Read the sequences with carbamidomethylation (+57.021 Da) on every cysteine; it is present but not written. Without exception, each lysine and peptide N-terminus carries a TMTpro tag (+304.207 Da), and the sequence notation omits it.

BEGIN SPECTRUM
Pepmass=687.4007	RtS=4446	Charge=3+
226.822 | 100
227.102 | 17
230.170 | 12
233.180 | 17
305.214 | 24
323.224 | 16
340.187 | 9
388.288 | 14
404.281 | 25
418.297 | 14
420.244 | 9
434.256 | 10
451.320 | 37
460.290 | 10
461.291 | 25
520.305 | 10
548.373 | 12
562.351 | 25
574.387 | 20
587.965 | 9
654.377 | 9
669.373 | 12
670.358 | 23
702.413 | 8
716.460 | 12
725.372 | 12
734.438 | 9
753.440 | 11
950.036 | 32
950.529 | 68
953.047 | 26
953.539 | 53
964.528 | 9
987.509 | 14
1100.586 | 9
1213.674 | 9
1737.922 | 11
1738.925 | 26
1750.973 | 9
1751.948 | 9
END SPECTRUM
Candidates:
  SQITIILPDNSTK with a sodium ion in place of a proton (+21.982 Da) (unlocalised)	about even, 40%
Ions assigned: y1 at 451.320, intact tag at 305.214, y6 at 987.509, y4 at 753.440, b2 at 520.305, y7 at 1100.586, y8 at 1213.674, b4 at 734.438

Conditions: The peptides result from digestion with trypsin. Instrument: Orbitrap Fusion Lumos.